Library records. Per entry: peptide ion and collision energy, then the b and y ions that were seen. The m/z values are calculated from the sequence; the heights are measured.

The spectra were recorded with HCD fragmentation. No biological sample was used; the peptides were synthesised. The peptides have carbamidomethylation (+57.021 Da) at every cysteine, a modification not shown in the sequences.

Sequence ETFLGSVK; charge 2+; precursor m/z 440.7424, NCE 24
```
m/z 147.11 I 7 = y1
m/z 231.10 I 5 = b2
m/z 246.18 I 4 = y2
m/z 252.16 I 1 = y5++
m/z 325.70 I 13 = y6++
m/z 333.21 I 6 = y3
m/z 376.22 I 2 = y7++
m/z 378.17 I 1 = b3
m/z 390.23 I 100 = y4
m/z 491.25 I 1 = b4
m/z 503.32 I 32 = y5
m/z 548.27 I 1 = b5
m/z 635.30 I 1 = b6
m/z 650.39 I 23 = y6
m/z 751.43 I 2 = y7
```

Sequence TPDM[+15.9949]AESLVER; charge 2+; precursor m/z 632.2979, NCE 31
```
m/z 175.12 I 19 = y1
m/z 199.11 I 16 = b2
m/z 304.16 I 10 = y2
m/z 314.13 I 19 = b3
m/z 403.23 I 12 = y3
m/z 461.17 I 9 = b4
m/z 475.73 I 3 = y8++
m/z 516.31 I 9 = y4
m/z 532.21 I 5 = b5
m/z 533.25 I 5 = y9++
m/z 581.77 I 100 = y10++
m/z 603.35 I 43 = y5
m/z 661.25 I 3 = b6
m/z 732.39 I 42 = y6
m/z 748.28 I 1 = b7
m/z 803.43 I 60 = y7
m/z 861.37 I 1 = b8
m/z 950.46 I 19 = y8
m/z 960.43 I 1 = b9
m/z 1065.49 I 29 = y9
m/z 1162.54 I 3 = y10
```

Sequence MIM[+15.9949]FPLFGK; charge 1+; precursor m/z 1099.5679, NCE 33
```
m/z 245.13 I 17 = b2
m/z 351.20 I 55 = y3
m/z 392.17 I 62 = b3
m/z 539.24 I 14 = b4
m/z 561.34 I 100 = y5
m/z 708.41 I 24 = y6
```

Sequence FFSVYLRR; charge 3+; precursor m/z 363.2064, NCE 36
```
m/z 166.11 I 1 = y2++
m/z 175.12 I 100 = y1
m/z 222.66 I 3 = y3++
m/z 295.14 I 1 = b2
m/z 304.19 I 17 = y4++
m/z 331.22 I 5 = y2
m/z 353.72 I 18 = y5++
m/z 397.24 I 58 = y6++
m/z 444.30 I 9 = y3
m/z 470.77 I 21 = y7++
m/z 607.37 I 16 = y4
m/z 706.44 I 4 = y5
m/z 793.47 I 4 = y6
```

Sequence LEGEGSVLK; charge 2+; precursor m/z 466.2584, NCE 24
```
m/z 147.11 I 6 = y1
m/z 243.13 I 48 = b2
m/z 260.20 I 3 = y2
m/z 300.16 I 3 = b3
m/z 359.27 I 1 = y3
m/z 409.72 I 2 = y8++
m/z 429.20 I 2 = b4
m/z 503.32 I 7 = y5
m/z 632.36 I 3 = y6
m/z 672.32 I 1 = b7
m/z 689.38 I 100 = y7
m/z 785.40 I 1 = b8
m/z 818.43 I 29 = y8
```

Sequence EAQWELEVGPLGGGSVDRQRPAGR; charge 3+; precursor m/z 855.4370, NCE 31
```
m/z 175.12 I 12 = y1
m/z 201.09 I 6 = b2
m/z 329.15 I 63 = b3
m/z 342.70 I 3 = y6++
m/z 400.23 I 13 = y4
m/z 420.75 I 49 = y7++
m/z 478.26 I 5 = y8++
m/z 515.22 I 19 = b4
m/z 628.33 I 4 = y12++
m/z 644.27 I 24 = b5
m/z 656.85 I 8 = y13++
m/z 757.35 I 17 = b6
m/z 761.91 I 44 = y15++
m/z 790.42 I 100 = y16++
m/z 839.96 I 61 = y17++
m/z 886.39 I 13 = b7
m/z 904.48 I 57 = y18++
m/z 961.02 I 62 = y19++
m/z 985.46 I 5 = b8
m/z 1004.99 I 7 = b19++
m/z 1025.54 I 61 = y20++
m/z 1118.58 I 41 = y21++
```

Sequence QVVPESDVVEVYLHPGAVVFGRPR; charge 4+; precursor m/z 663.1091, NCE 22
```
m/z 175.12 I 1 = y1
m/z 228.13 I 87 = b2
m/z 327.20 I 38 = b3
m/z 398.23 I 1 = y11+++
m/z 424.26 I 1 = b4
m/z 435.92 I 1 = y12+++
m/z 490.28 I 1 = y13+++
m/z 523.30 I 1 = y14+++
m/z 528.31 I 3 = y10++
m/z 553.30 I 1 = b5
m/z 566.31 I 1 = y15+++
m/z 596.84 I 4 = y11++
m/z 599.34 I 1 = y16+++
m/z 632.36 I 1 = y17+++
m/z 632.36 I 1 = y5
m/z 640.33 I 1 = b6
m/z 653.38 I 3 = y12++
m/z 670.70 I 1 = y18+++
m/z 699.71 I 2 = y19+++
m/z 731.43 I 1 = y6
m/z 734.91 I 7 = y13++
m/z 742.73 I 1 = y20+++
m/z 755.36 I 1 = b7
m/z 775.08 I 100 = y21+++
m/z 784.45 I 4 = y14++
m/z 808.10 I 29 = y22+++
m/z 846.44 I 1 = b15++
m/z 848.97 I 5 = y15++
m/z 854.43 I 1 = b8
m/z 898.50 I 5 = y16++
m/z 948.04 I 2 = y17++
m/z 1005.55 I 1 = y18++
m/z 1049.07 I 4 = y19++
m/z 1055.61 I 1 = y10
m/z 1082.54 I 2 = b10
m/z 1113.59 I 1 = y20++
m/z 1162.11 I 1 = y21++
```

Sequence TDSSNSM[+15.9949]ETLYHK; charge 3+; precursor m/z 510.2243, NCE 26
```
m/z 147.11 I 6 = y1
m/z 217.08 I 40 = b2
m/z 280.66 I 1 = y4++
m/z 284.17 I 10 = y2
m/z 304.11 I 3 = b3
m/z 331.19 I 2 = y5++
m/z 395.71 I 1 = y6++
m/z 447.24 I 11 = y3
m/z 469.23 I 3 = y7++
m/z 505.19 I 1 = b5
m/z 512.74 I 9 = y8++
m/z 560.32 I 8 = y4
m/z 569.76 I 17 = y9++
m/z 592.22 I 1 = b6
m/z 613.28 I 20 = y10++
m/z 656.80 I 100 = y11++
m/z 661.37 I 10 = y5
m/z 714.31 I 32 = y12++
m/z 790.41 I 12 = y6
m/z 868.30 I 1 = b8
m/z 937.44 I 5 = y7
m/z 1024.48 I 6 = y8
m/z 1138.52 I 2 = y9
```

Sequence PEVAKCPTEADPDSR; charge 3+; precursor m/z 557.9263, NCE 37
```
m/z 175.12 I 10 = y1
m/z 227.10 I 43 = b2
m/z 237.62 I 4 = y4++
m/z 262.15 I 100 = y2
m/z 263.16 I 8 = b5++
m/z 326.17 I 14 = b3
m/z 397.21 I 8 = b4
m/z 474.23 I 94 = y4
m/z 494.22 I 3 = y9++
m/z 574.24 I 3 = y10++
m/z 589.26 I 9 = y5
m/z 638.29 I 3 = y11++
m/z 660.29 I 17 = y6
m/z 673.80 I 2 = y12++
m/z 685.33 I 3 = b6
m/z 789.34 I 15 = y7
m/z 890.39 I 7 = y8
m/z 987.44 I 39 = y9
m/z 1147.47 I 11 = y10
```

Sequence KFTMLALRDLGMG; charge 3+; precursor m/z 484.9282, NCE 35
```
m/z 207.08 I 20 = y2
m/z 264.10 I 2 = y3
m/z 276.17 I 19 = b2
m/z 377.22 I 7 = b3
m/z 481.29 I 5 = b8++
m/z 508.26 I 13 = b4
m/z 538.80 I 37 = b9++
m/z 595.34 I 15 = b10++
m/z 621.34 I 11 = b5
m/z 623.85 I 100 = b11++
m/z 648.31 I 9 = y6
m/z 689.37 I 5 = b12++
m/z 692.38 I 5 = b6
m/z 761.40 I 10 = y7
m/z 805.46 I 1 = b7
m/z 832.43 I 8 = y8
m/z 945.52 I 1 = y9
m/z 1076.59 I 2 = b9
m/z 1246.70 I 7 = b11
```

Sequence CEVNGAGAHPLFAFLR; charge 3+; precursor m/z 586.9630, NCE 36
```
m/z 175.12 I 19 = y1
m/z 288.20 I 3 = y2
m/z 290.08 I 35 = b2
m/z 389.15 I 3 = b3
m/z 500.79 I 7 = y8++
m/z 506.31 I 3 = y4
m/z 600.34 I 3 = y11++
m/z 628.85 I 10 = y12++
m/z 653.38 I 18 = y5
m/z 685.87 I 9 = y13++
m/z 735.40 I 4 = y14++
m/z 766.46 I 10 = y6
m/z 863.51 I 100 = y7
m/z 1000.57 I 10 = y8
m/z 1128.63 I 9 = y10
```

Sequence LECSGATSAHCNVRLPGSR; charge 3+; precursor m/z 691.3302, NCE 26
```
m/z 175.12 I 5 = y1
m/z 243.13 I 16 = b2
m/z 403.16 I 14 = b3
m/z 598.31 I 10 = y10++
m/z 633.83 I 3 = y11++
m/z 677.34 I 24 = y12++
m/z 727.87 I 40 = y13++
m/z 763.39 I 16 = y14++
m/z 791.90 I 42 = y15++
m/z 835.41 I 69 = y16++
m/z 915.43 I 100 = y17++
m/z 979.95 I 12 = y18++
```

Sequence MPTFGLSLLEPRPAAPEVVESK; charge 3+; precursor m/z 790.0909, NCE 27
```
m/z 147.11 I 5 = y1
m/z 229.10 I 16 = b2
m/z 234.14 I 28 = y2
m/z 330.15 I 26 = b3
m/z 363.19 I 9 = y3
m/z 394.21 I 1 = y7++
m/z 462.26 I 5 = y4
m/z 477.22 I 9 = b4
m/z 534.24 I 5 = b5
m/z 561.32 I 4 = y5
m/z 640.35 I 76 = y12++
m/z 647.32 I 7 = b6
m/z 671.86 I 2 = b12++
m/z 704.88 I 16 = y13++
m/z 734.35 I 3 = b7
m/z 761.42 I 29 = y14++
m/z 787.42 I 4 = y7
m/z 791.43 I 1 = b15++
m/z 817.96 I 21 = y15++
m/z 839.95 I 1 = b16++
m/z 847.44 I 3 = b8
m/z 861.48 I 63 = y16++
m/z 904.47 I 6 = b17++
m/z 918.02 I 24 = y17++
m/z 929.49 I 1 = y9
m/z 946.53 I 100 = y18++
m/z 954.01 I 7 = b18++
m/z 960.52 I 4 = b9
m/z 1003.54 I 5 = b19++
m/z 1020.06 I 65 = y19++
m/z 1026.55 I 4 = y10
m/z 1068.06 I 4 = b20++
m/z 1070.59 I 65 = y20++
m/z 1089.56 I 8 = b10
m/z 1111.58 I 1 = b21++
m/z 1119.11 I 33 = y21++
m/z 1279.70 I 6 = y12
m/z 1408.74 I 2 = y13
m/z 1521.83 I 1 = y14
```

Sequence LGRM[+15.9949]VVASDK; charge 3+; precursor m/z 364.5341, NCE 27
```
m/z 147.11 I 24 = y1
m/z 164.11 I 1 = b3++
m/z 171.11 I 3 = b2
m/z 175.09 I 1 = y3++
m/z 210.61 I 2 = y4++
m/z 237.63 I 9 = b4++
m/z 260.14 I 1 = y5++
m/z 262.14 I 26 = y2
m/z 287.16 I 14 = b5++
m/z 327.21 I 4 = b3
m/z 336.70 I 2 = b6++
m/z 349.17 I 32 = y3
m/z 372.22 I 1 = b7++
m/z 415.73 I 1 = b8++
m/z 420.21 I 100 = y4
m/z 461.24 I 5 = y8++
m/z 473.24 I 1 = b9++
m/z 474.25 I 10 = b4
m/z 489.76 I 83 = y9++
m/z 519.28 I 23 = y5
m/z 573.32 I 35 = b5
m/z 618.35 I 2 = y6
m/z 672.39 I 4 = b6
m/z 743.42 I 1 = b7
m/z 765.38 I 1 = y7
```